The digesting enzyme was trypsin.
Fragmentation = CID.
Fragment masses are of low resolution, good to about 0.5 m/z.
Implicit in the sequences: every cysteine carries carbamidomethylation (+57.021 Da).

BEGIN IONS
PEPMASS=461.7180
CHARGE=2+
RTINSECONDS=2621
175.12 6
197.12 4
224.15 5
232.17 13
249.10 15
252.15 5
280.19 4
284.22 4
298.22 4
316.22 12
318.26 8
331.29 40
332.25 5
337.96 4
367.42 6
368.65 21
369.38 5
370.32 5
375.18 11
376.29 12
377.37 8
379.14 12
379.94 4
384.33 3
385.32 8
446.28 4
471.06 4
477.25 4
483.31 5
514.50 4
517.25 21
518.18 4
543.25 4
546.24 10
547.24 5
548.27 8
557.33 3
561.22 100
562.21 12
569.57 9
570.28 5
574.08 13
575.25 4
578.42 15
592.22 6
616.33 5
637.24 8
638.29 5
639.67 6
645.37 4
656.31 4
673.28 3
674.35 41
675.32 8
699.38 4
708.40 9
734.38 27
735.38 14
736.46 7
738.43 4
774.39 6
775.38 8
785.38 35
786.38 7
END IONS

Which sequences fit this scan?
1. M[Oxidation]TIDDVGR, probability 99%

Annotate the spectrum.
* 561.22 = y5
* 674.35 = y6
* 331.29 = y3
* 249.10 = b2
* 232.17 = y2
* 562.21 = y5 iso1
* 675.32 = y6 iso1
* 775.38 = y7
* 175.12 = y1
* 592.22 = b5
* 446.28 = y4
* 477.25 = b4
* 543.25 = y5-H2O
* 656.31 = y6-H2O
* 673.28 = b6-H2O

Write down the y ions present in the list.
y1, y2, y3, y4, y5, y6 and y7.

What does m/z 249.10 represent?
m/z 249.10 is assigned as b2, that is, the first 2 residues (MT), charge 1+.

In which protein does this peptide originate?
Cell wall surface anchor family protein (Bd3182, Q6MIH5, Bdellovibrio bacteriovorus), residues 649 to 656.

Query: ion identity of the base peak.
Assignment for m/z 561.22: y5, i.e. the last 5 residues (DDVGR), charge 1+.